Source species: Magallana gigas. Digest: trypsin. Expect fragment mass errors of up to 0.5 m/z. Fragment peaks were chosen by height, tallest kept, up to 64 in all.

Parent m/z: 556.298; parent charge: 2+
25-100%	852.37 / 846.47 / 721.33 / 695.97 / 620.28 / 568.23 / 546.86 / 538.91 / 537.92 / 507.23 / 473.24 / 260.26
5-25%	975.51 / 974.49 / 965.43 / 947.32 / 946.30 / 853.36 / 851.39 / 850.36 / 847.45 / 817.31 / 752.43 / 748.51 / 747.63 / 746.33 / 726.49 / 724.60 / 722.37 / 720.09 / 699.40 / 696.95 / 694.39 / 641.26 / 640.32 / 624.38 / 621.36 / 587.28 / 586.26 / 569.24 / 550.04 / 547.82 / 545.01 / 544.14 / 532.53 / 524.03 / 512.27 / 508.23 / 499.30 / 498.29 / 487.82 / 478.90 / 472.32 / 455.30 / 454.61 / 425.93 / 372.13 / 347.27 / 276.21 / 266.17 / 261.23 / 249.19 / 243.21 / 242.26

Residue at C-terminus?
K (lysine).

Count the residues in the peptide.
Its length is 9 residues.

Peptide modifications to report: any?
Modifications to report: none.

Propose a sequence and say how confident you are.
HQFVQPDLK (near certain)

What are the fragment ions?
260.26 y2, 472.32 y4, 699.40 y6, 846.47 y7, 974.49 y8, 487.82 y8 2+, 266.17 b2, 512.27 b4, 640.32 b5, 852.37 b7, 965.43 b8, 242.26 y2-H2O, 455.30 y4-NH3, 249.19 b2-NH3, 546.86 precursor-H2O 2+, 641.26 b5 isotope, 847.45 y7 isotope, 853.36 b7 isotope, 975.51 y8 isotope

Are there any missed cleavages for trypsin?
There are none.